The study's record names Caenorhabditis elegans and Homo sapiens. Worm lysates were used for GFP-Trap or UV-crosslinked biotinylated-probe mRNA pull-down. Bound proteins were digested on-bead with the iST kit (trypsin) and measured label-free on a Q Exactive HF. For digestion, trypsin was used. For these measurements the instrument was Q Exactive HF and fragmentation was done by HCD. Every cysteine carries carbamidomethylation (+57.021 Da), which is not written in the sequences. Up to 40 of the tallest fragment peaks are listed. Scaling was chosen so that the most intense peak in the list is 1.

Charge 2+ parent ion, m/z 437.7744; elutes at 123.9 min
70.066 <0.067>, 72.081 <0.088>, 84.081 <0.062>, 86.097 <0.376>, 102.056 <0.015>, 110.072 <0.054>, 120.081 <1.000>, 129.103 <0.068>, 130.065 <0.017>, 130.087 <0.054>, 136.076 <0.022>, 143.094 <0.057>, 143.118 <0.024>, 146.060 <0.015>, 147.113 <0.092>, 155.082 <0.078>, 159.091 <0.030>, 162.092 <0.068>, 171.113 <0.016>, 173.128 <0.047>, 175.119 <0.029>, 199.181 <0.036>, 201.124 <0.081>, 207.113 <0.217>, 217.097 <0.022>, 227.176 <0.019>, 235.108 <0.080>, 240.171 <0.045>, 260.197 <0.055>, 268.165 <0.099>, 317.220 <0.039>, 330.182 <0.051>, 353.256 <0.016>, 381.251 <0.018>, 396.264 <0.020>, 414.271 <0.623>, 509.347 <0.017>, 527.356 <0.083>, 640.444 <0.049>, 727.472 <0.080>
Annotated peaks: y1 +K (147.11); y2 +I (260.20); y3 +G (317.22); y4 +P (414.27); y5 +I (527.36); y6 +I (640.44); y7 +S (727.47); b2 +FS (235.11); y1-18 (129.10); y1-17 (130.09); y4-18 (396.26); b2-18 (217.10); b3-18 (330.18); a2 (207.11); internal-GI-28 (143.12); internal-PG (155.08); internal-GI (171.11); internal-SI-28 (173.13); internal-II-28 (199.18); internal-SI (201.12); internal-II (227.18); internal-IPG (268.17); internal-IIPG (381.25); imm(P) (70.07); imm(K-17) (84.08); imm(L/I) (86.10); imm(F) (120.08)
Possible identities:
1. FSIIPGIK | near certain
PTMs: none; Calculated monoisotopic mass: 873.5324 Da; Explained intensity: 88%; Bonds covered: 7 of 7; Species: Caenorhabditis elegans; Order not fixed by the main ion series: none